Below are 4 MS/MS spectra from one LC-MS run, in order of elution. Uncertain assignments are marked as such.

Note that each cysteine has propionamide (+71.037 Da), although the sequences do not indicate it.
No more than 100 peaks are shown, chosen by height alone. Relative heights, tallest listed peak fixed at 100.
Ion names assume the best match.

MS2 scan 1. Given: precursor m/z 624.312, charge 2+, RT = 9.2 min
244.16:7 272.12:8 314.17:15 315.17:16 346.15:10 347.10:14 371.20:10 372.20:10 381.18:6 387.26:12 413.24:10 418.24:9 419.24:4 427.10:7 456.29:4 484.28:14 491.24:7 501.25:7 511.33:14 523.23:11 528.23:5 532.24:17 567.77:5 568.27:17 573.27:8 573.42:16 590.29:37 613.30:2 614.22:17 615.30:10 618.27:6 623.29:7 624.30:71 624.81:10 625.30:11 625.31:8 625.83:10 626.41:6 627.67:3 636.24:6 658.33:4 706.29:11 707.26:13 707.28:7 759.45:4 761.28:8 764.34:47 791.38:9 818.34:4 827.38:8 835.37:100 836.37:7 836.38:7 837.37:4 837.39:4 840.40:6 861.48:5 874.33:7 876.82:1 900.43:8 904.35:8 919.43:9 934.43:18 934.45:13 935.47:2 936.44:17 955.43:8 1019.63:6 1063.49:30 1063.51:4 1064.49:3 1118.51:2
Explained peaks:
y3 +DRK	418.24
y5 +GD	590.29
y6 +C	764.34
y7 +A	835.37
y8 +V	934.45
y9 +E	1063.49
y9^2	532.24
y10^2 +A	567.77
b3 +LAE	314.17
b4 +V	413.24
b5 +A	484.28
b6 +C	658.33
y5-NH3	573.27
y7-NH3	818.34
y9-H2O^2	523.23
precursor-H2O^2	615.30
precursor^2	624.30
int CGD	347.10
precursor^2 M+1	624.81
precursor^2 M+2	625.31
y7 M+1	836.37
y7 M+1	836.38
y7 M+2	837.37
y7 M+2	837.39
y9 M+1	1064.49
Leading candidate: LAEVACGDDRK [99%]
PTMs: only the fixed ones; Elemental formula: C50H86N16O19S; Explained intensity: 54%; Species: Homo sapiens; Termini: one end was not made by the enzyme

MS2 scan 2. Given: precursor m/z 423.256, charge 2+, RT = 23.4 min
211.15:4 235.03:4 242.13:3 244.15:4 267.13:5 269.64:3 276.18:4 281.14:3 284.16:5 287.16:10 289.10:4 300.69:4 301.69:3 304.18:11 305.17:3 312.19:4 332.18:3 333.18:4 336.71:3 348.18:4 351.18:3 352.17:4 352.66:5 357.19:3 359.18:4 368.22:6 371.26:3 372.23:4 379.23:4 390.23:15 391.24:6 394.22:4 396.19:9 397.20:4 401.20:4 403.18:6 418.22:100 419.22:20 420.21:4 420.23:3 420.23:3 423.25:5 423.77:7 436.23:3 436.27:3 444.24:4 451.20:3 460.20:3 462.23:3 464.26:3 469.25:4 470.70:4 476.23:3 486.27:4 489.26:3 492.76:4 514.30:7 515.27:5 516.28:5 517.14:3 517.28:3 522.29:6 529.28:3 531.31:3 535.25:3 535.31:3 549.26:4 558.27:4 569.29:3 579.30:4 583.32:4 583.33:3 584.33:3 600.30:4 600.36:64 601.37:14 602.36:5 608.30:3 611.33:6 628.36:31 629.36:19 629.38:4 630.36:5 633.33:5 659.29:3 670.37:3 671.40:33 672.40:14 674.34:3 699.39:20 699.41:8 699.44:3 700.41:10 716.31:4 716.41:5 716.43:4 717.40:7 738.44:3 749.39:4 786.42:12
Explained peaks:
b2 +FR	304.18
b3 +N	418.22
b4 +P	515.27
b5 +L	628.36
b6 +A	699.39
b2-NH3	287.16
b3-NH3	401.20
b5-NH3	611.33
a3	390.23
a5	600.36
a6	671.40
a3 M+1	391.24
b3 M+1	419.22
b3 M+2	420.23
a5 M+1	601.37
b5 M+1	629.36
b5 M+2	630.36
a6 M+1	672.40
Leading candidate: FRNPLAK [80%]

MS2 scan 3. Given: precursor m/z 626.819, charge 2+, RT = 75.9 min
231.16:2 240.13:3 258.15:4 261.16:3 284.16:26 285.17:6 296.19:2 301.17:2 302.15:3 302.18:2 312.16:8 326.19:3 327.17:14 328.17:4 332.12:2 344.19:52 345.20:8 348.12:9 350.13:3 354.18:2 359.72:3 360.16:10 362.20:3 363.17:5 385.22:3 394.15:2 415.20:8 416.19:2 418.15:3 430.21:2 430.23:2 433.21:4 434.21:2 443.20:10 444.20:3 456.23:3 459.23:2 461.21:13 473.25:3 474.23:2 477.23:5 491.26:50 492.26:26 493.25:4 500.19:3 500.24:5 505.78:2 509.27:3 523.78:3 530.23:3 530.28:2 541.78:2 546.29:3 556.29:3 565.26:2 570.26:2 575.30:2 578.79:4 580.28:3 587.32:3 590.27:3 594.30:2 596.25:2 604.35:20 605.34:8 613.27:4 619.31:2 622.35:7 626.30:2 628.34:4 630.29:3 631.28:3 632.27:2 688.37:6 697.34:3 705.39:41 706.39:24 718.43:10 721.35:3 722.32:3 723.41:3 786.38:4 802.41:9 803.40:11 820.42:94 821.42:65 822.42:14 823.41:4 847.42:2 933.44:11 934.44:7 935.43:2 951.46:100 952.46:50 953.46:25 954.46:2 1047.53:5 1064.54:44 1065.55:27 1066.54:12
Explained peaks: none made
Leading candidate: unknown

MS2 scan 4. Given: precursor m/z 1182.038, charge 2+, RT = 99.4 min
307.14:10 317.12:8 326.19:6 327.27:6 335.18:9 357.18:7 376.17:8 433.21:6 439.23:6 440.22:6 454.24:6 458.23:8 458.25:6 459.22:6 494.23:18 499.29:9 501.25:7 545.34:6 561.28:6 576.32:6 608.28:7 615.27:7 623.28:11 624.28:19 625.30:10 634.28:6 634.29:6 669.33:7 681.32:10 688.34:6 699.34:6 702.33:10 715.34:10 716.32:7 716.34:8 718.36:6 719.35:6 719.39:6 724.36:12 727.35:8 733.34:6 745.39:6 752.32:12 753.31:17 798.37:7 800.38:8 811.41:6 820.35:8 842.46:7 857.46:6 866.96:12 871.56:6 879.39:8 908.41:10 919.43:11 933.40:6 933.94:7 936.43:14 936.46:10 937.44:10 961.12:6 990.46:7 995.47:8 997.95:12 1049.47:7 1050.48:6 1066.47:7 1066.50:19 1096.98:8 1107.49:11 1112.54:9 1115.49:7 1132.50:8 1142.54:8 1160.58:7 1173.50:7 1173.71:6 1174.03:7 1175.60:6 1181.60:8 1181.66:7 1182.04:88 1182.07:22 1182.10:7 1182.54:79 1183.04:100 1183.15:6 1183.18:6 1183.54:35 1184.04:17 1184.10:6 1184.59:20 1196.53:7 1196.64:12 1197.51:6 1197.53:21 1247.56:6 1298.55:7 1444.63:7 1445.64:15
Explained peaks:
y3 +TW[Dioxidation]R	494.23
y4 +E	623.28
y5 +E	752.32
y7 +AL	936.43
y9 +ME	1196.53
y11 +FT	1444.63
y17^2	1096.98
y18^2 +A	1132.50
b7	733.34
b8 +W	919.43
b9 +F	1066.50
y2-NH3	376.17
b6-NH3	615.27
b7-H2O	715.34
b7-NH3	716.32
b9-NH3	1049.47
precursor-NH3^2	1173.50
precursor^2	1182.04
b7-H2O M+1	716.34
y7 M+1	937.44
b9-NH3 M+1	1050.48
precursor^2 M+1	1182.54
precursor^2 M+2	1183.04
precursor^2 M+3	1183.54
Leading candidate: VASNPYTWFTMEALEETW[Dioxidation]R [85%]
PTMs: dioxidation on W18; Elemental formula: C107H151N25O34S; Explained intensity: 43%; Species: Homo sapiens

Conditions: Taxonomy: Homo sapiens. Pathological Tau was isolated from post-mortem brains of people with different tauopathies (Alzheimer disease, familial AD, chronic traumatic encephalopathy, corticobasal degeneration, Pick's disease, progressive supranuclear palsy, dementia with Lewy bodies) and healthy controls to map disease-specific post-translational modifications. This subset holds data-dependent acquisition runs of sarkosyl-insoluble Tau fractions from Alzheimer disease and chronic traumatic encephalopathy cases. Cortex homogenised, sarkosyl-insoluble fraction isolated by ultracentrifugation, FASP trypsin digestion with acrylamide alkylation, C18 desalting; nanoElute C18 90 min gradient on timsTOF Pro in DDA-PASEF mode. Sample details: material: cerebral cortex; clinical group: Alzheimer disease; extract: sarkosyl-insoluble fraction. Proteins were subjected to digestion with trypsin. MS used: timsTOF Pro.